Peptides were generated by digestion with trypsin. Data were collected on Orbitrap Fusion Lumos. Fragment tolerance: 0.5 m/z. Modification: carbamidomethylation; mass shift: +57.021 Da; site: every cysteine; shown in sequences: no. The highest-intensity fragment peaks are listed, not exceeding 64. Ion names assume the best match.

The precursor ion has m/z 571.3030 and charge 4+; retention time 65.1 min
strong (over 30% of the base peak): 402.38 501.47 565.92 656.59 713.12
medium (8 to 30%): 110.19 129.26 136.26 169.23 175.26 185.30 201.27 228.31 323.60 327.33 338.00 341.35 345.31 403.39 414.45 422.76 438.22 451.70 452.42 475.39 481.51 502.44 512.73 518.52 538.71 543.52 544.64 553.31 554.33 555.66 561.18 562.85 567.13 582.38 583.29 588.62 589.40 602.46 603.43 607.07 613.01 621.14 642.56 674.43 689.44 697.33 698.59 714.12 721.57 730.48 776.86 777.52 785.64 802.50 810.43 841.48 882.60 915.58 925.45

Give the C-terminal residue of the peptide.
The residue is arginine (R).

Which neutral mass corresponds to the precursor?
2281.183 Da = 4 × (m/z − 1.00728).

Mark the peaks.
y(1) +R (175.26), y(3) +AV (345.31), y(4) +G (402.38), y(5) +V (501.47), y(6) +T (602.46), y(7) +Q (730.48), y(15)^3 (565.92), b(2) +LS (201.27), b(4) +HH (475.39), b(10)^2 (621.14), b(11)^2 +A (656.59), b(12)^2 +L (713.12), y(3)-H2O (327.33), H immonium (110.19), y(4) isotope (403.39), y(5) isotope (502.44), y(6) isotope (603.43)

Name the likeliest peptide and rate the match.
1. LSHHLQQMQHALQQTVGAVR, 99%

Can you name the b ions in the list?
b2, b4, b10, b11 and b12.